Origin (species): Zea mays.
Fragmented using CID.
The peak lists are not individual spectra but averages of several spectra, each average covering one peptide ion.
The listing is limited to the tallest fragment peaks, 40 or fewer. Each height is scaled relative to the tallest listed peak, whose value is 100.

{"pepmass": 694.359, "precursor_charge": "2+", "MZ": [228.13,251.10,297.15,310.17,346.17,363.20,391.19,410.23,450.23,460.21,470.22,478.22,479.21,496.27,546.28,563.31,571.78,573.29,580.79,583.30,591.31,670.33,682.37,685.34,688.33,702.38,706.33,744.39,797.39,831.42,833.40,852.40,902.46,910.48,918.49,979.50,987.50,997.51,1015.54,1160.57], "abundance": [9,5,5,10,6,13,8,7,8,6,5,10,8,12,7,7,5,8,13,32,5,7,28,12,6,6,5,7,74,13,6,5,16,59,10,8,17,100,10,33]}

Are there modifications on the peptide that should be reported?
No, there is none to report.

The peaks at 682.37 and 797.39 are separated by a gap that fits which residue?
A difference of 115.02 is observed; it matches aspartate (D), residue mass 115.03.

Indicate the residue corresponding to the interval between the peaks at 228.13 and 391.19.
The observed gap, 163.06, agrees with the residue mass of tyrosine (Y), 163.06.

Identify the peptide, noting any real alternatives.
GGLYSLDVSSVYK
Estimated probability: 99%

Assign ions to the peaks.
310.17 = y2; 496.27 = y4; 583.30 = y5; 682.37 = y6; 797.39 = y7; 910.48 = y8; 997.51 = y9; 1160.57 = y10; 580.79 = y10 2+; 228.13 = b3; 391.19 = b4; 478.22 = b5; 591.31 = b6; 706.33 = b7; 571.78 = y10-H2O 2+; 460.21 = b5-H2O; 573.29 = b6-H2O; 363.20 = a4; 450.23 = a5; 563.31 = a6; 685.34 = prec-H2O 2+; 251.10 = int(YS); 479.21 = int(YSLD)

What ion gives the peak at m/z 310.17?
Ion y2 is the peak at m/z 310.17: the last 2 residues (YK), charge 1+.